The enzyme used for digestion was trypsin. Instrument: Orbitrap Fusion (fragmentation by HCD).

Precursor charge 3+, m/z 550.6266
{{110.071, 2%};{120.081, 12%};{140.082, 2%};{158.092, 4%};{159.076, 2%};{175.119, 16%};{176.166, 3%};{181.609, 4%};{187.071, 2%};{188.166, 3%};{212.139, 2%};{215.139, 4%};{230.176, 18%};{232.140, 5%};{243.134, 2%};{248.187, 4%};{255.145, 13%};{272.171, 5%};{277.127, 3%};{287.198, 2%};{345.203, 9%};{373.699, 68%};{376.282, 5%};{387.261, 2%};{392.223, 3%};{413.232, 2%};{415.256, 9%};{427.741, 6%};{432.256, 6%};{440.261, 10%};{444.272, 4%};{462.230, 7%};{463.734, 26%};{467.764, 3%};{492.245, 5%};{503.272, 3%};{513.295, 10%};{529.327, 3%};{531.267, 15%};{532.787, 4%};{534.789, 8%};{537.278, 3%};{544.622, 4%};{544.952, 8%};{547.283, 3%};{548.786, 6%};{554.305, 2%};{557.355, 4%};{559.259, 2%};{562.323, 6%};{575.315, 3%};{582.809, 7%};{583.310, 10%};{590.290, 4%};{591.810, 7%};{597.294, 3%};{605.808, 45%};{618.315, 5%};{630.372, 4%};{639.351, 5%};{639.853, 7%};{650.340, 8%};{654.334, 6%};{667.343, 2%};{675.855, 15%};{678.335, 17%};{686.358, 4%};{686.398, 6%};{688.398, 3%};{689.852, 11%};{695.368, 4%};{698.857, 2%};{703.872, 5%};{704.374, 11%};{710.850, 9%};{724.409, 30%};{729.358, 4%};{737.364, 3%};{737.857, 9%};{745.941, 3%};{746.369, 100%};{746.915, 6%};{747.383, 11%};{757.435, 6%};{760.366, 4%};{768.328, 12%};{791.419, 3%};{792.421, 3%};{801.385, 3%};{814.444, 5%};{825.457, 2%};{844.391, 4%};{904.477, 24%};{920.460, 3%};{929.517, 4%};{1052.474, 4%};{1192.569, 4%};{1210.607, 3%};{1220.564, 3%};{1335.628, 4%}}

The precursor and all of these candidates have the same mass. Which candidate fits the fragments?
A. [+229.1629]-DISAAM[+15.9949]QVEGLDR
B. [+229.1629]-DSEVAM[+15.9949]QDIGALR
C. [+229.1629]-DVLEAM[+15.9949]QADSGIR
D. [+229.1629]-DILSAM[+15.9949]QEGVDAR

It is C, [+229.1629]-DVLEAM[+15.9949]QADSGIR.

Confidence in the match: probable, 90%
Assignments:
746.37  y7
373.70  y7++
904.48  b6
175.12  y1
345.20  b1
544.95  prec-NH3+++
686.40  b4
757.44  b5
432.26  y4
618.32  y6
544.62  prec-H2O+++
158.09  y1-NH3
729.36  y7-NH3
557.36  b3
444.27  b2
547.28  y5